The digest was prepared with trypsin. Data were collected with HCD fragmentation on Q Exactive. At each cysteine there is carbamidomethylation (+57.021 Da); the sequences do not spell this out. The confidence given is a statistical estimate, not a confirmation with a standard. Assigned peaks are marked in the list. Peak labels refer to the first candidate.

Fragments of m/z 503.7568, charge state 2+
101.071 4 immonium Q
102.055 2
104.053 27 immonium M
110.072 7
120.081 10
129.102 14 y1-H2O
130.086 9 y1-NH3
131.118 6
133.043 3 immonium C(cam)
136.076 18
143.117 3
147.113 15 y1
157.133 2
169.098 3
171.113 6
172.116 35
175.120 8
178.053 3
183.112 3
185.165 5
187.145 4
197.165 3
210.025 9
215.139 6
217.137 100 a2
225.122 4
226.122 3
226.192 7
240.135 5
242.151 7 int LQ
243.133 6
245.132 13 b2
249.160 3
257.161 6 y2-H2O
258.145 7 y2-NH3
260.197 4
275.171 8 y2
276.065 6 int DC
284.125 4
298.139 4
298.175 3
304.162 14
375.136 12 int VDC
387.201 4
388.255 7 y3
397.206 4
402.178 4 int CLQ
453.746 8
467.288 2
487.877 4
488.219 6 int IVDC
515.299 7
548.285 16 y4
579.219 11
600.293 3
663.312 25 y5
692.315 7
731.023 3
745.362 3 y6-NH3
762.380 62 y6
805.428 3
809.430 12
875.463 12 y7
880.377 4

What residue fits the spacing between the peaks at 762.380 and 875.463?
The gap amounts to 113.083; the matching residue is leucine or isoleucine (L/I) at residue mass 113.084.

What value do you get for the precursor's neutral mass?
It is 1005.499 Da, since (m/z − 1.00728) × 2 gives that value.

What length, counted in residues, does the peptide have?
8 residues long.

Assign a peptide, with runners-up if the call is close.
MIVDCLQK, almost certain, 99%

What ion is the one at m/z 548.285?
Ion y4 is the peak at m/z 548.285: the last 4 residues (CLQK), charge 1+.

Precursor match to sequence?
Compared with the calculated m/z (503.7566), the error amounts to +0.3 ppm.

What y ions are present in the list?
y1, y2, y3, y4, y5, y6 and y7.

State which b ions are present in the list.
b2.